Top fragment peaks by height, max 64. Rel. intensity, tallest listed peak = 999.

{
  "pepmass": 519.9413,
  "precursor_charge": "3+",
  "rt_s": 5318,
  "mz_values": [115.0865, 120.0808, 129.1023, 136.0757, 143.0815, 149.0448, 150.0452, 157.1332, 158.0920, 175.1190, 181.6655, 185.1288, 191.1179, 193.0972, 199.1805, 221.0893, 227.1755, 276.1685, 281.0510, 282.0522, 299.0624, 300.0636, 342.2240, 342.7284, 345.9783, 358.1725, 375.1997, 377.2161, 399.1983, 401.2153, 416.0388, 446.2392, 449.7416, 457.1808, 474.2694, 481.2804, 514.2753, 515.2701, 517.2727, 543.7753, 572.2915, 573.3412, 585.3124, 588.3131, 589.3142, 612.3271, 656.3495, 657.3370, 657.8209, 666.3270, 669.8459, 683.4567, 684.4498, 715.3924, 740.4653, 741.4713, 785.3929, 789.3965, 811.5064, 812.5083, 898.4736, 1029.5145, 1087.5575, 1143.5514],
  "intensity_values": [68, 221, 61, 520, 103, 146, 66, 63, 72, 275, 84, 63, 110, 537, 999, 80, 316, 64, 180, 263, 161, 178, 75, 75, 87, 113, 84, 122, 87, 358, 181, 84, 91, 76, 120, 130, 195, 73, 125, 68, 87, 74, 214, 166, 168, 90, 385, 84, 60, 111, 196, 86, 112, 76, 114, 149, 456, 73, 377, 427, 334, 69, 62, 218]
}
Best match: ILSTGGMLEAAHTTR
Estimated confidence: secure
PTMs: none
Calculated mass: 1556.7981 Da
Bonds covered: 12 of 14
Protein's organism: Mycobacterium tuberculosis
Precursor neutral mass: 1556.802 Da
Annotated peaks:
| m/z | ion |
|---|---|
| 158.0920 | y1-NH3 |
| 175.1190 | y1 |
| 199.1805 | a2 |
| 227.1755 | b2 |
| 276.1685 | y2 |
| 377.2161 | y3 |
| 449.7416 | y8++ |
| 514.2753 | y4 |
| 515.2701 | y9++ |
| 543.7753 | y10++ |
| 572.2915 | y11++ |
| 585.3124 | y5 |
| 656.3495 | y6 |
| 657.8209 | y13-NH3++ |
| 666.3270 | y13++ |
| 785.3929 | y7 |
| 898.4736 | y8 |
| 1029.5145 | y9 |
| 1143.5514 | y11 |
Apparently also in the isolation window: EYGFTAEAVAAAAER (3+, m/z 519.25): y3 375.1997, y4 446.2392, y5 517.2727, y6 588.3131

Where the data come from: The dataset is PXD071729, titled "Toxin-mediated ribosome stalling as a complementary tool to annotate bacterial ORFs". The specimen is from Mycobacterium tuberculosis H37Rv. The proteins were cleaved with trypsin. The mass spectrometer was Orbitrap Eclipse.